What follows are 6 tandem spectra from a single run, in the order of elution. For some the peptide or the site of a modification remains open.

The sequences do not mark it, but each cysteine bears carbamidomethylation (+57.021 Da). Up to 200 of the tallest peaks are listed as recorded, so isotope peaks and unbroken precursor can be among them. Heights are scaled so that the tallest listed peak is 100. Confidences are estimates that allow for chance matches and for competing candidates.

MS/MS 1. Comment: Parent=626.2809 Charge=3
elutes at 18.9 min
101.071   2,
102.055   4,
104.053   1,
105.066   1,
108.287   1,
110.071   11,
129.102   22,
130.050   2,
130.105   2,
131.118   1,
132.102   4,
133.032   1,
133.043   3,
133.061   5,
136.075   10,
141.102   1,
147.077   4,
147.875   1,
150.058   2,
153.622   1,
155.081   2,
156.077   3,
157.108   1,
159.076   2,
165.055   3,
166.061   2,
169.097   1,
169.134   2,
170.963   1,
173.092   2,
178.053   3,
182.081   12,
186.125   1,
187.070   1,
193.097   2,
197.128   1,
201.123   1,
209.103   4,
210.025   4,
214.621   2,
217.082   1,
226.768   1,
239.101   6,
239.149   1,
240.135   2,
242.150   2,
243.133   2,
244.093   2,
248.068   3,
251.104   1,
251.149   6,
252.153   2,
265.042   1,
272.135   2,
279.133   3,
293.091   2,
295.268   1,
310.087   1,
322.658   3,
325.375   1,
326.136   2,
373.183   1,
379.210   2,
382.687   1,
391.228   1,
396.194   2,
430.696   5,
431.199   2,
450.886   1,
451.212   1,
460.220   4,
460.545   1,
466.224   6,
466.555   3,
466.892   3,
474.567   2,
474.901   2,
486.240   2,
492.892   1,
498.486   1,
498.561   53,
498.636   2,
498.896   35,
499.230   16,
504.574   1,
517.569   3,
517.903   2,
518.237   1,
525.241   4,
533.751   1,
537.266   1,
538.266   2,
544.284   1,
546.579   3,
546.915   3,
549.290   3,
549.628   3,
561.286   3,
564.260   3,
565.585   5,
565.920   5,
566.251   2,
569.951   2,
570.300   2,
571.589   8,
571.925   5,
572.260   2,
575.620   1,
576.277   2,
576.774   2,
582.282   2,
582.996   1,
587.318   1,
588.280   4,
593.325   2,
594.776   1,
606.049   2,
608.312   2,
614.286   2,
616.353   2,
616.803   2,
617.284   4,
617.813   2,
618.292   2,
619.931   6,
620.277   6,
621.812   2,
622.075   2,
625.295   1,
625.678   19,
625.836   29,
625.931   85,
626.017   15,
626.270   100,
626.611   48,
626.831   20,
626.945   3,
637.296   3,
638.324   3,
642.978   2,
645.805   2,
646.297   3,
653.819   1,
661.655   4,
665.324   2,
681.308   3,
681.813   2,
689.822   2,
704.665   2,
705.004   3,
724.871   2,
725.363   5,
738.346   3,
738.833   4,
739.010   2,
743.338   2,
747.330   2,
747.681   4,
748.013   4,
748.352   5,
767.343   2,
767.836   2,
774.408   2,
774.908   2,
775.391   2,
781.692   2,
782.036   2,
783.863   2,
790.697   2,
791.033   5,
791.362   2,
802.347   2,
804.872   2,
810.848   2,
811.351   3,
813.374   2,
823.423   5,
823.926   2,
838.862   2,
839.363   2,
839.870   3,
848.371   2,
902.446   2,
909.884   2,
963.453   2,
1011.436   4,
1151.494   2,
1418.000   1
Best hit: RDRSETDRAGYAN(+0.98)GSGY at M+1 (confidence 70%) or other (confidence 30%)
Ion assignments:
182.081: y1
239.101: y2
326.136: y3
272.135: b2
214.621: b3(2+)
322.658: b5(2+)
373.183: b6(2+)
430.696: b7(2+)
689.822: b12(2+)
564.260: b10-NH3(2+)
681.308: b12-NH3(2+)
738.833: b13-NH3(2+)
767.343: b14-NH3(2+)
810.848: b15-NH3(2+)
838.862: b16-H2O(2+)
839.363: b16-NH3(2+)
244.093: internal AN(+0.98)G
102.055: imm(E)
136.075: imm(Y)
431.199: b7(2+) iso1
681.813: b12-NH3(2+) iso1
811.351: b15-NH3(2+) iso1
839.870: b16-NH3(2+) iso1

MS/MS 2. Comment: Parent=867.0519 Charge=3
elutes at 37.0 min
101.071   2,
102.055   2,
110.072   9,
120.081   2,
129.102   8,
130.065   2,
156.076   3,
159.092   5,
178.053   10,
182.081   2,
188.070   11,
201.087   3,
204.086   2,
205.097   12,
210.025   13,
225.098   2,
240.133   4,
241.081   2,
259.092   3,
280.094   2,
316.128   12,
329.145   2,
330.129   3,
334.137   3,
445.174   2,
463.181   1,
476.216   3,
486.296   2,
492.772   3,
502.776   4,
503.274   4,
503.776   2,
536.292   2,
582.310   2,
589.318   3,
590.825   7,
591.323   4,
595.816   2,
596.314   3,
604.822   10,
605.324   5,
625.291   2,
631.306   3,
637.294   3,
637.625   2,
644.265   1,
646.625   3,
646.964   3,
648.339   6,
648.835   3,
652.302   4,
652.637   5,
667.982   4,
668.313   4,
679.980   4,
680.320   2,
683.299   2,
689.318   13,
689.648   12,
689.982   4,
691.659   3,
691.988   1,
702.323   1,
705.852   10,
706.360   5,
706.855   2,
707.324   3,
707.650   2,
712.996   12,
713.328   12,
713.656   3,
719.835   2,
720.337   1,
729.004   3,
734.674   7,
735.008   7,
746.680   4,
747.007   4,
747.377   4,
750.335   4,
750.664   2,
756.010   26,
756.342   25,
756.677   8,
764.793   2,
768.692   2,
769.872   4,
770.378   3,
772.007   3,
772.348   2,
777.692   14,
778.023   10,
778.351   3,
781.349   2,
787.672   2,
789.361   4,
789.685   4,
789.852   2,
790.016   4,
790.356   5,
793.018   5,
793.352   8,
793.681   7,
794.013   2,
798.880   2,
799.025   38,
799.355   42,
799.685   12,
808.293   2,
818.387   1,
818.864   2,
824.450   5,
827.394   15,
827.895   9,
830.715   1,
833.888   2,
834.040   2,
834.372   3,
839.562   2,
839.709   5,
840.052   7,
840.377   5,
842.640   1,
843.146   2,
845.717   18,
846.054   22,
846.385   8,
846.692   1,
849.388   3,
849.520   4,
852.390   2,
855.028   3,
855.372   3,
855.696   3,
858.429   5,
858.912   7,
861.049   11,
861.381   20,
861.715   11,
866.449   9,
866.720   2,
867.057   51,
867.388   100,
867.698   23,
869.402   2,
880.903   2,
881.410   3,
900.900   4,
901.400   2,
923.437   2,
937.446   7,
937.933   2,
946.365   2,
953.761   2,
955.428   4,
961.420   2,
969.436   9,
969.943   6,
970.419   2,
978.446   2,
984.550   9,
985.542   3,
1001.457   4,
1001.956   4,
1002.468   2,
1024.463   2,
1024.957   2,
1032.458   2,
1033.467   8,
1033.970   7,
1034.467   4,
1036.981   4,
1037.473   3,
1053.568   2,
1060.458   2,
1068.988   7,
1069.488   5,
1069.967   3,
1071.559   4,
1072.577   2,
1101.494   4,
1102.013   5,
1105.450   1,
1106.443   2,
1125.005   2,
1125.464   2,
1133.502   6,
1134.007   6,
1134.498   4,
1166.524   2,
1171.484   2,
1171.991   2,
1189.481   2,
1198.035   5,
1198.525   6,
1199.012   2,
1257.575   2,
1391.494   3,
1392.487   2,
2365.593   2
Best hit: KEIRSQLESHSDQN(+0.98)M(+15.99)HQAEEW (confidence 95%)
PTMs: deamidation on N14 and oxidation on M15; Explained intensity: 30%; Cleavages seen: 14 of 20
Ion assignments:
205.097: y1
334.137: y2
463.181: y3
946.365: y7
1189.481: y9
1391.494: y11
764.793: y12(2+)
808.293: y13(2+)
1171.484: y19(2+)
984.550: b8
492.772: b8(2+)
1071.559: b9
536.292: b9(2+)
604.822: b10(2+)
648.339: b11(2+)
705.852: b12(2+)
769.872: b13(2+)
827.394: b14(2+)
900.900: b15(2+)
969.436: b16(2+)
1033.467: b17(2+)
1068.988: b18(2+)
1133.502: b19(2+)
1198.035: b20(2+)
316.128: y2-H2O
445.174: y3-H2O
644.265: y5-H2O
1106.443: y18-NH3(2+)
240.133: b2-H2O
1053.568: b9-H2O
595.816: b10-H2O(2+)
596.314: b10-NH3(2+)
818.387: b14-H2O(2+)
818.864: b14-NH3(2+)
1024.463: b17-H2O(2+)
1060.458: b18-NH3(2+)
1125.005: b19-NH3(2+)
845.717: prec-CH4SO(3+)
861.049: prec-H2O(3+)
861.381: prec-NH3(3+)
329.145: internal QAE
330.129: internal AEE
101.071: imm(Q)
102.055: imm(E)
110.072: imm(H)
159.092: imm(W)
605.324: b10(2+) iso1
648.835: b11(2+) iso1
706.360: b12(2+) iso1
706.855: b12(2+) iso2
770.378: b13(2+) iso1
827.895: b14(2+) iso1
846.054: prec-CH4SO(3+) iso1
846.385: prec-CH4SO(3+) iso2
861.715: prec-NH3(3+) iso1
901.400: b15(2+) iso1
969.943: b16(2+) iso1
1024.957: b17-H2O(2+) iso1
1033.970: b17(2+) iso1
1034.467: b17(2+) iso2
1069.488: b18(2+) iso1
1134.007: b19(2+) iso1
1171.991: y19(2+) iso1
1392.487: y11 iso1

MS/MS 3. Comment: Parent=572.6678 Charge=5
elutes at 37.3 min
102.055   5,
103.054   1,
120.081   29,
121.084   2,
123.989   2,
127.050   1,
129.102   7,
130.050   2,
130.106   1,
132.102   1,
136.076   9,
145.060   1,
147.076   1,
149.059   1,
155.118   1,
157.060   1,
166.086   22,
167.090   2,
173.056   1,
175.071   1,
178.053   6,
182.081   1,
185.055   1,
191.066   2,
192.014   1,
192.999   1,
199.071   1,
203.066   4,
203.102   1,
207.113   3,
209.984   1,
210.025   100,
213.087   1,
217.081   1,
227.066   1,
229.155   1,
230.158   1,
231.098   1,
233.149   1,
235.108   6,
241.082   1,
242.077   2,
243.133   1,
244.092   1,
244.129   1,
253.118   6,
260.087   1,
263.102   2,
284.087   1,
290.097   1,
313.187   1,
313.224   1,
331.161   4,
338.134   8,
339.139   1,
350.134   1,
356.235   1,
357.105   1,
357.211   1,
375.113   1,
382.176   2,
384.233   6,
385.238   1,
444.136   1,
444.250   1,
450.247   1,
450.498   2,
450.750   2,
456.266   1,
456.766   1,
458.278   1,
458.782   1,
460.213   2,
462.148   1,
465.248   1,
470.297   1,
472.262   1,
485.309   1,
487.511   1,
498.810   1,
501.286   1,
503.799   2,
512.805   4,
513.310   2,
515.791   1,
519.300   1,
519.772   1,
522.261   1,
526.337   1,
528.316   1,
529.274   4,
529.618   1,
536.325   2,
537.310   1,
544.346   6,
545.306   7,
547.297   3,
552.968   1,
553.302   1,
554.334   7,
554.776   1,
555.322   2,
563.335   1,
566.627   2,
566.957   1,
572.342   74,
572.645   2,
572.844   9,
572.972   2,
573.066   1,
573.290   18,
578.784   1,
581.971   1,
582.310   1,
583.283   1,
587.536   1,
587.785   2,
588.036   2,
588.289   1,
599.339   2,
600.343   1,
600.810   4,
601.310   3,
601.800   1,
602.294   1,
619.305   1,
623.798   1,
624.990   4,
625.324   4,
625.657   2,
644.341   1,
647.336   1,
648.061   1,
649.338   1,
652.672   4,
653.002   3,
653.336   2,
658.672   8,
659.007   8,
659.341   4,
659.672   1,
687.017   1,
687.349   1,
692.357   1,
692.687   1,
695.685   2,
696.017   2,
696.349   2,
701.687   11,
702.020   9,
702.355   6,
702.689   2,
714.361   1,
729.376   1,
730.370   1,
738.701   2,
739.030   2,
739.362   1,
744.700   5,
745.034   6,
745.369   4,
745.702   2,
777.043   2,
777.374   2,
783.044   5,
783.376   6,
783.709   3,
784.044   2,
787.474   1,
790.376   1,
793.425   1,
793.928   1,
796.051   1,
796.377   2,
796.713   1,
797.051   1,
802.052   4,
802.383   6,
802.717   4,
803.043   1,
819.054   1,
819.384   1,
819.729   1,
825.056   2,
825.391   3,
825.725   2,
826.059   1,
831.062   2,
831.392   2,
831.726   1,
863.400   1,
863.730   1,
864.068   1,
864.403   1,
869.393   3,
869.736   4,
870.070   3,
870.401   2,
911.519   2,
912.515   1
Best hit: RAGVYPERVGDKEKASETEEN(+0.98)GSDSF at M+1 (confidence 85%) or other (confidence 15%)
PTMs: deamidation on N21; Explained intensity: 35%; Cleavages seen: 17 of 25
Ion assignments:
166.086: y1
253.118: y2
384.233: b4
547.297: b5
465.248: b8(2+)
600.810: b11(2+)
729.376: b13(2+)
793.425: b14(2+)
552.968: b15(3+)
581.971: b16(3+)
624.990: b17(3+)
658.672: b18(3+)
701.687: b19(3+)
744.700: b20(3+)
783.044: b21(3+)
802.052: b22(3+)
831.062: b23(3+)
869.393: b24(3+)
235.108: y2-H2O
350.134: y3-H2O
519.300: a5
242.077: internal N(+0.98)GS-H2O
260.087: internal N(+0.98)GS
290.097: internal SDS
375.113: internal N(+0.98)GSD
102.055: imm(E)
120.081: imm(F)
136.076: imm(Y)
121.084: imm(F) iso1
167.090: y1 iso1
385.238: b4 iso1
553.302: b15(3+) iso1
582.310: b16(3+) iso1
601.310: b11(2+) iso1
625.324: b17(3+) iso1
625.657: b17(3+) iso2
659.007: b18(3+) iso1
659.341: b18(3+) iso2
659.672: b18(3+) iso3
702.020: b19(3+) iso1
702.355: b19(3+) iso2
702.689: b19(3+) iso3
745.034: b20(3+) iso1
745.369: b20(3+) iso2
745.702: b20(3+) iso3
783.376: b21(3+) iso1
783.709: b21(3+) iso2
784.044: b21(3+) iso3
793.928: b14(2+) iso1
802.383: b22(3+) iso1
802.717: b22(3+) iso2
831.392: b23(3+) iso1
831.726: b23(3+) iso2

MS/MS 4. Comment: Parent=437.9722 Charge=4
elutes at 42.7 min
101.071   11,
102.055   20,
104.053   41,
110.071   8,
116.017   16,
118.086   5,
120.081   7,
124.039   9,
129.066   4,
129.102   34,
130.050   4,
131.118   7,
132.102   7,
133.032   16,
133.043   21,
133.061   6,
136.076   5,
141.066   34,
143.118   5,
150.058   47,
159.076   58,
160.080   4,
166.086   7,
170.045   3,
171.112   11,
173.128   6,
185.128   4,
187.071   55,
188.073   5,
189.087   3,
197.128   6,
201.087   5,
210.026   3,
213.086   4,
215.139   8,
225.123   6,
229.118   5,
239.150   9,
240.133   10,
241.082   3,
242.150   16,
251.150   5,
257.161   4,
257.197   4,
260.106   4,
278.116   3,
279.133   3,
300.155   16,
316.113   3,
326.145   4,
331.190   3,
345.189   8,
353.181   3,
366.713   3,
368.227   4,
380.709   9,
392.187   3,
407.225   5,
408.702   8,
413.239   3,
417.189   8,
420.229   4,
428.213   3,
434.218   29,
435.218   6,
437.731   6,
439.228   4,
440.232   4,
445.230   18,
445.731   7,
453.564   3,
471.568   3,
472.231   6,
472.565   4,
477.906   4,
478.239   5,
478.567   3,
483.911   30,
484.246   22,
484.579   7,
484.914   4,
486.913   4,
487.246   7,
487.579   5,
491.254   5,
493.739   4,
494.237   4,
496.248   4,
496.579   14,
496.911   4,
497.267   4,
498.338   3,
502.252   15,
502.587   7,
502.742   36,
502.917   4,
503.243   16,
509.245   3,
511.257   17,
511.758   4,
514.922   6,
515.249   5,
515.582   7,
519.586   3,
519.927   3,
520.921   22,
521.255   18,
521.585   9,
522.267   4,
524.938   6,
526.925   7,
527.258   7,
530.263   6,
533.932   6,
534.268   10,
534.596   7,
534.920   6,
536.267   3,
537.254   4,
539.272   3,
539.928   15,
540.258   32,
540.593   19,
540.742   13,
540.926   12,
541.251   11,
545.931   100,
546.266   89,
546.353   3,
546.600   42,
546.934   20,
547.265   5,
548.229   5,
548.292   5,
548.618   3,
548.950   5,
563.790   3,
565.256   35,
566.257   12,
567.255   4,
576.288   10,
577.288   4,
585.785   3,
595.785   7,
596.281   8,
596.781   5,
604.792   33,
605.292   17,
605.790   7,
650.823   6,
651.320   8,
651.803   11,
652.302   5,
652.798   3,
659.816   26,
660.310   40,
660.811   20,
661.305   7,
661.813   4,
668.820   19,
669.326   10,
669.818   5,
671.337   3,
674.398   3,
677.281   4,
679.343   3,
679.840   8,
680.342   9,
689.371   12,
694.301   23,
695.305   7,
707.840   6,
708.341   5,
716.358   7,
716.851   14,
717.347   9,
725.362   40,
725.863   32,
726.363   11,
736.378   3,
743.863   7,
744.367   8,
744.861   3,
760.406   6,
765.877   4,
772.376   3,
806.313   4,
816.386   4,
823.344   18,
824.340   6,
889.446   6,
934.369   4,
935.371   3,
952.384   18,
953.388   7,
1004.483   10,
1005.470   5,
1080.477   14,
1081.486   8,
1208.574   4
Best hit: LGELQKKEEEMRQM (confidence 99%)
PTMs: none; Explained intensity: 55%; Cleavages seen: 13 of 13; Specificity: one end was not made by the enzyme
Ion assignments:
150.058: y1
278.116: y2
434.218: y3
565.256: y4
694.301: y5
823.344: y6
952.384: y7
1080.477: y8
540.742: y8(2+)
1208.574: y9
604.792: y9(2+)
668.820: y10(2+)
725.362: y11(2+)
483.911: y11(3+)
526.925: y12(3+)
545.931: y13(3+)
171.112: b2
300.155: b3
413.239: b4
736.378: b12(2+)
491.254: b12(3+)
260.106: y2-H2O
417.189: y3-NH3
548.229: y4-NH3
806.313: y6-NH3
934.369: y7-H2O
595.785: y9-H2O(2+)
596.281: y9-NH3(2+)
659.816: y10-H2O(2+)
660.310: y10-NH3(2+)
716.358: y11-H2O(2+)
716.851: y11-NH3(2+)
143.118: a2
159.076: internal GE-CO
187.071: internal GE
242.150: internal LQ
257.161: internal QK
257.197: internal KK
428.213: internal GELQ
498.338: internal LQKK
101.071: imm(Q)
102.055: imm(E)
104.053: imm(M)
160.080: internal GE-CO iso1
188.073: internal GE iso1
435.218: y3 iso1
484.246: y11(3+) iso1
484.579: y11(3+) iso2
484.914: y11(3+) iso3
527.258: y12(3+) iso1
546.266: y13(3+) iso1
546.600: y13(3+) iso2
546.934: y13(3+) iso3
566.257: y4 iso1
567.255: y4 iso2
596.781: y9-NH3(2+) iso1
605.292: y9(2+) iso1
605.790: y9(2+) iso2
660.811: y10-NH3(2+) iso1
669.326: y10(2+) iso1
695.305: y5 iso1
717.347: y11-NH3(2+) iso1
725.863: y11(2+) iso1
726.363: y11(2+) iso2
824.340: y6 iso1
935.371: y7-H2O iso1
953.388: y7 iso1
1081.486: y8 iso1

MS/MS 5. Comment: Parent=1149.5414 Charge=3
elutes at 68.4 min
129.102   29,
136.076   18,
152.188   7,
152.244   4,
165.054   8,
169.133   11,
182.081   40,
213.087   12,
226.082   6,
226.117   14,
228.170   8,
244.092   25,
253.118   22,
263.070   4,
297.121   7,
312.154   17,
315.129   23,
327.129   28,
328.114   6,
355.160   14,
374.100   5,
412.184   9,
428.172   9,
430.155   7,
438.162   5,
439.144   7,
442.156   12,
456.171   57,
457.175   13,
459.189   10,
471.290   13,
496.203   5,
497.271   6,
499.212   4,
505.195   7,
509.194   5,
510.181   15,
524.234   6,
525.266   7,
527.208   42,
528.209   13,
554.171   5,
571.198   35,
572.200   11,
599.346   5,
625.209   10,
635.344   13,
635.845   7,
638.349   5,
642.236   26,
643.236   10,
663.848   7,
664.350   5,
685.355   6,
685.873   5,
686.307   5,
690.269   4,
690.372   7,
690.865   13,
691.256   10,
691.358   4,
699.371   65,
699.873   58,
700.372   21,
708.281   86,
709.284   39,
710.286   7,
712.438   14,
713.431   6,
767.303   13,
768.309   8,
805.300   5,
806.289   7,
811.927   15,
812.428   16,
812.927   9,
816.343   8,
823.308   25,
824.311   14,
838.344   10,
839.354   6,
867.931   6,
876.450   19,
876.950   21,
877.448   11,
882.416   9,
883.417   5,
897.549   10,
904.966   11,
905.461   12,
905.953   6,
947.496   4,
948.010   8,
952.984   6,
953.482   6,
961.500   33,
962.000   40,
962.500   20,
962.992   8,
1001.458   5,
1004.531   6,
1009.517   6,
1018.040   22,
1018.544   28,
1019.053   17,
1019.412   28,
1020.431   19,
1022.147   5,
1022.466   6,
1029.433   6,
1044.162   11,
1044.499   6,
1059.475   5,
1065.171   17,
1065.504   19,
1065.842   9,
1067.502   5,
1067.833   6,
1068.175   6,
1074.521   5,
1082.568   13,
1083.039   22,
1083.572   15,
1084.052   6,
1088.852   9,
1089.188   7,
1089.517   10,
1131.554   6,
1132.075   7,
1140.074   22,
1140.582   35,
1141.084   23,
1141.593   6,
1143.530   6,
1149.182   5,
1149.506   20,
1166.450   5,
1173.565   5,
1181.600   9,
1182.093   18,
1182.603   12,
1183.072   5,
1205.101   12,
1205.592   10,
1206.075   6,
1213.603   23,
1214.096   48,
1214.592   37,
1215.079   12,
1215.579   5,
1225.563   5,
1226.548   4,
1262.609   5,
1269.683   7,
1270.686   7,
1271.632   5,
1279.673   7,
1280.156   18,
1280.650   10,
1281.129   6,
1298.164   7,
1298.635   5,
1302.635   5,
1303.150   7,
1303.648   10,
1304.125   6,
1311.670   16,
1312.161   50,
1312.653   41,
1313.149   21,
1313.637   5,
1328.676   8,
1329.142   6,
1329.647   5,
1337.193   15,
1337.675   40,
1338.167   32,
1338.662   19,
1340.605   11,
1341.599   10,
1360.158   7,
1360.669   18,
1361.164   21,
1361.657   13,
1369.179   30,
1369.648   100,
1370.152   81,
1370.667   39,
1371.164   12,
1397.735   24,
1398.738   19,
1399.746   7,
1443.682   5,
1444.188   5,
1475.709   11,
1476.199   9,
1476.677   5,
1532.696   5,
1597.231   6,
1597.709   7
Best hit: VKKDQLGKNEEGAPQEGILEDM(+15.99)PVDPDNEAY at M+2 (confidence 99%)
PTMs: oxidation on M22; Explained intensity: 58%; Cleavages seen: 21 of 30
Ion assignments:
182.081: y1
253.118: y2
496.203: y4
708.281: y6
823.308: y7
1019.412: y9
1166.450: y10
228.170: b2
471.290: b4
599.346: b5
712.438: b6
897.549: b8
1269.683: b11
635.344: b11(2+)
663.848: b12(2+)
1397.735: b13
699.371: b13(2+)
811.927: b15(2+)
876.450: b16(2+)
904.966: b17(2+)
961.500: b18(2+)
1018.040: b19(2+)
1082.568: b20(2+)
1140.074: b21(2+)
1213.603: b22(2+)
1311.670: b24(2+)
1369.179: b25(2+)
690.269: y6-H2O
691.256: y6-NH3
805.300: y7-H2O
806.289: y7-NH3
690.372: b13-H2O(2+)
690.865: b13-NH3(2+)
867.931: b16-NH3(2+)
952.984: b18-NH3(2+)
1009.517: b19-NH3(2+)
1131.554: b21-NH3(2+)
1205.101: b22-NH3(2+)
1302.635: b24-H2O(2+)
1360.158: b25-H2O(2+)
1360.669: b25-NH3(2+)
226.117: internal GAP
297.121: internal QEG-H2O
312.154: internal PVD
315.129: internal QEG
327.129: internal PDN
328.114: internal DPD
355.160: internal PQE
412.184: internal PQEG
430.155: internal NEEG
442.156: internal DPDN
456.171: internal PDNE
459.189: internal DM(+15.99)PV
505.195: internal LEDM(+15.99)
524.234: internal PVDPD
525.266: internal PQEGI
527.208: internal PDNEA
638.349: internal PQEGIL
136.076: imm(Y)
457.175: internal PDNE iso1
528.209: internal PDNEA iso1
635.845: b11(2+) iso1
664.350: b12(2+) iso1
699.873: b13(2+) iso1
700.372: b13(2+) iso2
709.284: y6 iso1
710.286: y6 iso2
812.428: b15(2+) iso1
812.927: b15(2+) iso2
824.311: y7 iso1
876.950: b16(2+) iso1
877.448: b16(2+) iso2
905.461: b17(2+) iso1
953.482: b18-NH3(2+) iso1
962.000: b18(2+) iso1
962.500: b18(2+) iso2
1018.544: b19(2+) iso1
1019.053: b19(2+) iso2
1140.582: b21(2+) iso1
1141.084: b21(2+) iso2
1141.593: b21(2+) iso3
1214.096: b22(2+) iso1
1214.592: b22(2+) iso2
1270.686: b11 iso1
1312.161: b24(2+) iso1
1312.653: b24(2+) iso2
1313.149: b24(2+) iso3
1361.164: b25-NH3(2+) iso1
1361.657: b25-NH3(2+) iso2
1398.738: b13 iso1
1399.746: b13 iso2

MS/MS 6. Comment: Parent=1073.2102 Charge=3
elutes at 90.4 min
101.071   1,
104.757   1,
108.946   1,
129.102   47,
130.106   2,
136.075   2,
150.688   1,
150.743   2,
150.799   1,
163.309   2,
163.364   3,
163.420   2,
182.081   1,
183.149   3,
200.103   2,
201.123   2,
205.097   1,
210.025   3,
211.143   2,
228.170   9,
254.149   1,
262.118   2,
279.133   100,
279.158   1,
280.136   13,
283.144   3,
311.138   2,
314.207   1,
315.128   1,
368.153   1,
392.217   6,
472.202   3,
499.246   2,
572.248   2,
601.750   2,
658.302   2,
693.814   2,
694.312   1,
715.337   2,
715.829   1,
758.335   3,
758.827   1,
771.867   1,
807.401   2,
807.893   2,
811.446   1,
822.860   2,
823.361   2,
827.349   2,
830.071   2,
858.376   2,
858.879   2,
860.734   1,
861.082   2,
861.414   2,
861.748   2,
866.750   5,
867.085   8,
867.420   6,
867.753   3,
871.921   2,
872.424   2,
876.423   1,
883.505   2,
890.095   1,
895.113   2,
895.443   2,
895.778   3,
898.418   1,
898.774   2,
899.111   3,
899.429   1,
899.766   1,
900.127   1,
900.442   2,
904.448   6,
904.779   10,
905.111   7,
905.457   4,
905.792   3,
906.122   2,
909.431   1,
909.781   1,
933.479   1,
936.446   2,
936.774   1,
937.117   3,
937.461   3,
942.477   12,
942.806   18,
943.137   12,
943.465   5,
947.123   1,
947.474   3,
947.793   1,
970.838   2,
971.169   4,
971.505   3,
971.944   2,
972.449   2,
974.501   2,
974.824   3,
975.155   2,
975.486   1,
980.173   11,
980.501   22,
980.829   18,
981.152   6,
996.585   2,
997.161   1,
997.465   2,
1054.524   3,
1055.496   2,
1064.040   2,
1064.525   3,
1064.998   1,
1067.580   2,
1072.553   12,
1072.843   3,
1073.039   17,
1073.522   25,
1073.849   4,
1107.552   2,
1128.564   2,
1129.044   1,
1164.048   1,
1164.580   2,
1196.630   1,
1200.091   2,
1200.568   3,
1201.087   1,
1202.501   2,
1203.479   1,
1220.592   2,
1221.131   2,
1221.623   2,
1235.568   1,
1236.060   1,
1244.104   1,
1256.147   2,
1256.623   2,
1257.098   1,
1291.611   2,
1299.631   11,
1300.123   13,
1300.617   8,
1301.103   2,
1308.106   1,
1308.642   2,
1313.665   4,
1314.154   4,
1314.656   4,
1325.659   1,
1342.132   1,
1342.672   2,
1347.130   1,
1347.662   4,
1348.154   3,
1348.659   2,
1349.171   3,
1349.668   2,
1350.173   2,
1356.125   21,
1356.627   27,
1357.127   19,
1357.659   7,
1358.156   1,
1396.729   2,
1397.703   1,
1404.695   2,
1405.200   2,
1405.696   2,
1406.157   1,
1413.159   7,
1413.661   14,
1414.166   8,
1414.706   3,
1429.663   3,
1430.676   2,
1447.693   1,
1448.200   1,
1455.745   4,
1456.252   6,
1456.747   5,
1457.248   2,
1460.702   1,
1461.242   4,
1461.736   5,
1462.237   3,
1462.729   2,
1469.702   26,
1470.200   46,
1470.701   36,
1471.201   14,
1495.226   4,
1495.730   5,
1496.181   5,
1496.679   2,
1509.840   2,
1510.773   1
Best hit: VKPGAENSRDYPDLAEEAGKKALADAQIPY at M+1 (confidence 90%)
PTMs: none; Explained intensity: 20%; Cleavages seen: 13 of 29
Ion assignments:
182.081: y1
279.133: y2
392.217: y3
1495.226: y28(2+)
997.161: y28(3+)
228.170: b2
1054.524: b10
1429.663: b13
715.337: b13(2+)
807.401: b15(2+)
871.921: b16(2+)
936.446: b17(2+)
1064.525: b20(2+)
1128.564: b21(2+)
1256.147: b24(2+)
1313.665: b25(2+)
211.143: b2-NH3
1200.568: b11-NH3
1055.496: b20-H2O(2+)
1404.695: b27-NH3(2+)
1461.242: b28-NH3(2+)
315.128: internal AEN
101.071: imm(Q)
136.075: imm(Y)
280.136: y2 iso1
872.424: b16(2+) iso1
1405.200: b27-NH3(2+) iso1
1405.696: b27-NH3(2+) iso2
1430.676: b13 iso1
1461.736: b28-NH3(2+) iso1
1462.237: b28-NH3(2+) iso2
1462.729: b28-NH3(2+) iso3
1495.730: y28(2+) iso1

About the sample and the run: The sample derives from Homo sapiens. Experimental condition: material: prefrontal cortex, sarkosyl-insoluble filament extract; clinical group: FTLD-TDP type C; extract: sarkosyl-insoluble, chymotrypsin digest; fraction: 1. Peptides were produced with chymotrypsin as the protease. MS/MS on Q Exactive Plus, fragmentation by HCD.